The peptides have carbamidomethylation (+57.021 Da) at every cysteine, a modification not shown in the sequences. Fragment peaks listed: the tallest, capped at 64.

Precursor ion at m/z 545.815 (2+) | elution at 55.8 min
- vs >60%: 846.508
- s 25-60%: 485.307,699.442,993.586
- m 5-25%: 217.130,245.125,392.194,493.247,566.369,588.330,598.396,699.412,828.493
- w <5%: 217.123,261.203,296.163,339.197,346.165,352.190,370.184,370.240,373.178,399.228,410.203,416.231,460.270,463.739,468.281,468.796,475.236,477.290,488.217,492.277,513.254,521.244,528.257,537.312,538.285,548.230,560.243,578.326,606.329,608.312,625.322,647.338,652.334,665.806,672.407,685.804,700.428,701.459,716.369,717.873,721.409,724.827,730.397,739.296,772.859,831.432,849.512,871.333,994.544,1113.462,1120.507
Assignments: -
Match: unknown
Precursor neutral mass: 1089.615 Da

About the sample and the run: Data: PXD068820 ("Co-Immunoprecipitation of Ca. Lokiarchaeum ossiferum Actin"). In terms of species, the sample is from Candidatus Lokiarchaeum ossiferum. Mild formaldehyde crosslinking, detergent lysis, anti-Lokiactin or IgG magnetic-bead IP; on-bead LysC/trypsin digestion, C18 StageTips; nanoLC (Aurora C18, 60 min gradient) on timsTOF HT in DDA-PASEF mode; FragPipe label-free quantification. The sample: material: formaldehyde-crosslinked cell lysate; treatment: IgG beads (control); extract: immunoprecipitation, on-bead digest. The proteins were cleaved with trypsin. Spectra from timsTOF HT.